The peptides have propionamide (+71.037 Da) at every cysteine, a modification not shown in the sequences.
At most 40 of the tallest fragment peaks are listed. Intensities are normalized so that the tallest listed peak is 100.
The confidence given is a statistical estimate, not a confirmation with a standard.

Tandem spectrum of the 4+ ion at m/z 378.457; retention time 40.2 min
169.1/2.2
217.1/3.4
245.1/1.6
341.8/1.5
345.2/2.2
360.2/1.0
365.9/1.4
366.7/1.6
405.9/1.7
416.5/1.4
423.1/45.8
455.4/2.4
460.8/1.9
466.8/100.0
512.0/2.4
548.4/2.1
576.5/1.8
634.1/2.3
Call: IMDELVKEHALGR
Reliability: very strong, 99%
Modified residues: none
Elemental formula: C65H111N19O20S
Monoisotopic mass: 1509.7973 Da
Intensity explained: 91%
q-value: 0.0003
Neutral mass: 1509.799 Da
Matched peaks:
345.2	y3
455.4	y8++
512.0	y9++
634.1	y11++
423.1	y11+++
466.8	y12+++
548.4	b9++
217.1	a2

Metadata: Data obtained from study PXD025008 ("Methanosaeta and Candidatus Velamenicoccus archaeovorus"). Experimental condition: run type: fraction series; organism: Methanosaeta and Candidatus Velamenicoccus archaeovorus (enrichment culture); material: cells; medium: methanogenic medium with limonene as carbon source; fraction: gel slice 10. Proteins were digested with trypsin. Instrument: LTQ Orbitrap Velos (fragmentation by CID). Fragments were measured at unit resolution, so match them within 0.5 m/z.